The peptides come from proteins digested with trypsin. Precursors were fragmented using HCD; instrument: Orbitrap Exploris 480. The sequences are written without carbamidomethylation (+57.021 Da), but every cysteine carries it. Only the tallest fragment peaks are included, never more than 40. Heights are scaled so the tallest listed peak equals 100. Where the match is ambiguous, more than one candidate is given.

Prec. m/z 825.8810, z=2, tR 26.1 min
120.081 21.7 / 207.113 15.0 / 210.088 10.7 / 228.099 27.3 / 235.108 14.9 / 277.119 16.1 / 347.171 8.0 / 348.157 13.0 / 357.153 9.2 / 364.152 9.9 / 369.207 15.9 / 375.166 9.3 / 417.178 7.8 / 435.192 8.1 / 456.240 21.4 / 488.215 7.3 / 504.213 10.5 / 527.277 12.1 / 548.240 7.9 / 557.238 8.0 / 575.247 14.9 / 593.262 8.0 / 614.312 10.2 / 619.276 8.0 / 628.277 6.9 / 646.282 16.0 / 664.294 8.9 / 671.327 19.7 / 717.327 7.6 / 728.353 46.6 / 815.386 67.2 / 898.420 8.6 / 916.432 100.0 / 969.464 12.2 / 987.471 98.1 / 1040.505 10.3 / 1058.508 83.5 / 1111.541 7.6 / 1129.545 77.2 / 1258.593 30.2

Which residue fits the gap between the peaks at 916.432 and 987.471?
Delta = 71.039; match: alanine (A) (residue mass 71.037).

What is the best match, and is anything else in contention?
GTSFEAAATSGGSASSEK(+6.02) (prob. 99%)

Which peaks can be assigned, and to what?
369.207 y3, 456.240 y4, 527.277 y5, 614.312 y6, 671.327 y7, 728.353 y8, 815.386 y9, 916.432 y10, 987.471 y11, 1058.508 y12, 1129.545 y13, 1258.593 y14, 593.262 b6, 664.294 b7, 898.420 y10-H2O, 969.464 y11-H2O, 1040.505 y12-H2O, 1111.541 y13-H2O, 228.099 b3-H2O, 375.166 b4-H2O, 504.213 b5-H2O, 575.247 b6-H2O, 646.282 b7-H2O, 717.327 b8-H2O, 207.113 internal SF-CO, 235.108 internal SF, 277.119 internal FE, 348.157 internal FEA, 364.152 internal SFE, 120.081 Imm-F

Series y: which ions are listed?
y3, y4, y5, y6, y7, y8, y9, y10, y11, y12, y13 and y14.